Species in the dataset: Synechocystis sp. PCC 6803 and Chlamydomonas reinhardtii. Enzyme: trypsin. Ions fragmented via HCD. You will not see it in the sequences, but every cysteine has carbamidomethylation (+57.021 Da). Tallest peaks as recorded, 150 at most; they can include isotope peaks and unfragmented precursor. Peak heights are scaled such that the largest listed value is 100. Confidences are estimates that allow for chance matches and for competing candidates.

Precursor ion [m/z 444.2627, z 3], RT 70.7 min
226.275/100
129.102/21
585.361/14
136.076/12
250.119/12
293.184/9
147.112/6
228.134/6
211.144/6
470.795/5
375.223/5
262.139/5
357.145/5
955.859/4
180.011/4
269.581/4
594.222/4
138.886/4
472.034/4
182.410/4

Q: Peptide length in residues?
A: The peptide has 11 residues.

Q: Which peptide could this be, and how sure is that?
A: NYLNLKPILDK
Probability: 0.99

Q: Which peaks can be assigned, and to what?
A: 147.112 y1+; 262.139 y2+; 375.223 y3+; 585.361 y5+; 293.184 y5++; 470.795 y8++; 129.102 y1-H2O+; 250.119 a2+; 136.076 Imm-Y

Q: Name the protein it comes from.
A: DNA-directed RNA polymerase subunit beta'' (rpoC2, Q7PCJ6, Chlamydomonas reinhardtii), residues 2448 to 2458.

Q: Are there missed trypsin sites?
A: None were missed.

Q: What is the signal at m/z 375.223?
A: m/z 375.223 corresponds to y3+, i.e. the last 3 residues (LDK), charge 1+.